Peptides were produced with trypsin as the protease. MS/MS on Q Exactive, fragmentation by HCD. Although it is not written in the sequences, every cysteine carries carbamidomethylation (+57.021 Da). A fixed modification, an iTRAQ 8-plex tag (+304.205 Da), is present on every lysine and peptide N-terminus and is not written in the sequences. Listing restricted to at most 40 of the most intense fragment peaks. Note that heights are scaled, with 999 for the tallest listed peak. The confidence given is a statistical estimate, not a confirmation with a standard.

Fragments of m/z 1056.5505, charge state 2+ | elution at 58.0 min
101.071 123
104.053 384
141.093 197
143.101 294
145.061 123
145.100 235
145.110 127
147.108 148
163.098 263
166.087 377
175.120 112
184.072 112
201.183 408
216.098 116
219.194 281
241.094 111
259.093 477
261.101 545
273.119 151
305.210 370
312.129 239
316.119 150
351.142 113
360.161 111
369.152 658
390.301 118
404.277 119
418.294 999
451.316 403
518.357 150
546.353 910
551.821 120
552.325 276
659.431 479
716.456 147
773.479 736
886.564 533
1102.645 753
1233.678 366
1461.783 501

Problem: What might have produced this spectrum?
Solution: LQLGGITDMLDVGGGSGAF [almost certain]

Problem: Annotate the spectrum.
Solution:
- 166.09: y1
- 418.29: b1
- 546.35: b2
- 659.43: b3
- 716.46: b4
- 773.48: b5
- 886.56: b6
- 1102.65: b8
- 1233.68: b9
- 1461.78: b11
- 390.30: a1
- 518.36: a2
- 145.06: int GS
- 216.10: int SGA
- 273.12: int GSGA
- 101.07: imm. Q
- 104.05: imm. M
- 305.21: intact tag

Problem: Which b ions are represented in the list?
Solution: b1, b2, b3, b4, b5, b6, b8, b9 and b11.